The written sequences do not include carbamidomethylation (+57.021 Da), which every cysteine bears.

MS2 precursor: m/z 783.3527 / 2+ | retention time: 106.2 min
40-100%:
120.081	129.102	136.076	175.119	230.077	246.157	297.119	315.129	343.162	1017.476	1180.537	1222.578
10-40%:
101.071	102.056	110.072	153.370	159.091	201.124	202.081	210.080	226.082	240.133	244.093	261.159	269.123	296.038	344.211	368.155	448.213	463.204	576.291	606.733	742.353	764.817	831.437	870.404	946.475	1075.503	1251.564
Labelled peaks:
- Q immonium, 101.07
- a1, 102.06
- F immonium, 120.08
- Y immonium, 136.08
- y1, 175.12
- b2-H2O, 226.08
- b2, 244.09
- y2, 246.16
- b3-H2O, 297.12
- b3, 315.13
- b4-H2O, 368.16
- y4, 448.21
- y6, 742.35
- y7, 870.40
- y8, 1017.48
- y9, 1180.54
- y10, 1251.56
Candidates, best first:
* ENAAYFQFFSDAR, 0.99
Modified residues: none
Chemical formula: C72H96N18O22
Calculated mass: 1564.6947 Da
Precursor error: -2.4 ppm
Explained intensity: 57%
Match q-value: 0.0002
Source protein: Microtubule-actin cross-linking factor 1, isoforms 1/2/3/4 (Macf1, Q9QXZ0)
Organism: Mus musculus
Neutral mass: 1564.691 Da
Stretches of unproven order: E1-N2, S10-D11

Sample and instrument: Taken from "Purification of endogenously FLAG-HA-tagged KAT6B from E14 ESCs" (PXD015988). Species of origin: Mus musculus. Sample details: strain: E14 embryonic stem cells; material: nuclear extract; genotype: endogenous N-terminal FLAG-HA-tagged Kat6b; treatment: FLAG affinity purification, bait KAT6B; extract: anti-FLAG pull-down eluate, in-gel trypsin digest. Proteins were digested with trypsin. Data were collected with HCD fragmentation on Orbitrap Fusion Lumos.